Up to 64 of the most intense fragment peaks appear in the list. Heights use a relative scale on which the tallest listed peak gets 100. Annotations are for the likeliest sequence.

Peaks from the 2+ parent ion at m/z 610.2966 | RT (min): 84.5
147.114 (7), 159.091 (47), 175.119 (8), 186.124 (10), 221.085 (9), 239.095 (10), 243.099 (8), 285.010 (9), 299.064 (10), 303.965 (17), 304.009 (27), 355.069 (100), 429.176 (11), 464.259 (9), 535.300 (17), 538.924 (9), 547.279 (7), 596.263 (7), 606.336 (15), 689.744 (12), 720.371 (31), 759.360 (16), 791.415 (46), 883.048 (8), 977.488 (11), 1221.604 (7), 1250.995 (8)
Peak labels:
159.091: immonium W
175.119: y1
243.099: b2
429.176: b3
464.259: y4
535.300: y5
606.336: y6
720.371: y7
791.415: y8
977.488: y9
Peptide candidates:
1. [Acetyl]-AEWANAAFAAR | very strong
Formula: C55H78N16O16
Calculated mass: 1218.5782 Da
Bonds covered: 7 of 10
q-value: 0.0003
Source protein: Red-sensitive opsin-2 (opn1lw2, Q8AYN0)
Protein positions: 2-12
Organism: Danio rerio
Stretches of unproven order: A1-E2, F8-A10

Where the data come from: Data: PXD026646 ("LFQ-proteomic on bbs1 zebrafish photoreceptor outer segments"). The sample originates from Danio rerio. Study of the role of Bbs1/BBSome in zebrafish photoreceptor outer segment protein composition. Outer segments were mechanically isolated and sucrose-gradient enriched from adult (5 month) zygotic bbs1 mutants and wild-type sibling controls (4 pooled samples each) and analysed by label-free quantitative proteomics. Conditions of this sample: material: photoreceptor outer segments (retina); genotype: wild type sibling; time: adult, 5 months; extract: sucrose gradient enriched outer segments. Peptides were produced with trypsin as the protease. MS/MS on Q Exactive HF, fragmentation by HCD.